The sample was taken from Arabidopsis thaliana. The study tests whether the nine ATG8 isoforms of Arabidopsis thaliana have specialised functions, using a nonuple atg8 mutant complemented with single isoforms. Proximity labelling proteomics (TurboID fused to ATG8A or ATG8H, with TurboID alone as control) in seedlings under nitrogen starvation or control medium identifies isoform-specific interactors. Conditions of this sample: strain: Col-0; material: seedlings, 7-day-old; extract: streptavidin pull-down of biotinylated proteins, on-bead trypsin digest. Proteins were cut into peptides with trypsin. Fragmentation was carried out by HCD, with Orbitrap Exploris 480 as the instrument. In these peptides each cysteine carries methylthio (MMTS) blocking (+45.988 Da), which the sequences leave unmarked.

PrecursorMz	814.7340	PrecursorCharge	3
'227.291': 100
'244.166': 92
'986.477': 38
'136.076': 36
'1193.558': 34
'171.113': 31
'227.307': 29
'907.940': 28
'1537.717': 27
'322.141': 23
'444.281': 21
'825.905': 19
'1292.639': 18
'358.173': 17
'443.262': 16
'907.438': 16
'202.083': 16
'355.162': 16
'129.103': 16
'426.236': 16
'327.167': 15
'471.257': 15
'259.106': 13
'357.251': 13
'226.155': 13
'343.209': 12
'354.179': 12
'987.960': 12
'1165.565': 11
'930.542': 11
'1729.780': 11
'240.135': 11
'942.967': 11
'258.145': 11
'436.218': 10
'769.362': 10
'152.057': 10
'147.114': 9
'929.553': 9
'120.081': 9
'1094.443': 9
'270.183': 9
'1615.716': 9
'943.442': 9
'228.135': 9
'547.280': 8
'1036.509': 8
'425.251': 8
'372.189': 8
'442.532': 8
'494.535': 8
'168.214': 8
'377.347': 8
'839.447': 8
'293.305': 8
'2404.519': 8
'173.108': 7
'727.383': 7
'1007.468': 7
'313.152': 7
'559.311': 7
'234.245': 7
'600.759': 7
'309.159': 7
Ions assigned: y1-H2O = 129.103 | imm. Y = 136.076 | y1 = 147.114 | b2 = 171.113 | int(SN) = 202.083 | y2-H2O = 226.155 | int(IN) = 228.135 | b3-H2O = 240.135 | y2 = 244.166 | b3 = 258.145 | int(GSN) = 259.106 | int(SAY) = 322.141 | b4-H2O = 354.179 | b4-NH3 = 355.162 | y3 = 357.251 | int(GSNV) = 358.173 | b4 = 372.189 | a5 = 443.262 | y4 = 444.281 | b5 = 471.257 | y5 = 559.311 | y13^2+ = 769.362 | y14^2+ = 825.905 | y15^2+ = 907.438 | y15^2+ isotope = 907.940 | y8 = 929.553 | y16^2+ = 942.967 | y17^2+ = 986.477 | y10 = 1193.558 | y11 = 1292.639 | y13 = 1537.717
Proposed peptides:
1) IGSNVSAYINMVCDTLRN[+0.9840]SLPK	0.98
PTMs: deamidation on N18; Chemical formula: C103H172N28O34S3; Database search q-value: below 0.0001; Protein match: Phragmoplastin DRP1C (DRP1C, Q8LF21); Protein positions: 526-547; Order not fixed by the main ion series: I1-G2, N10-M11, C13-D14, T15-R17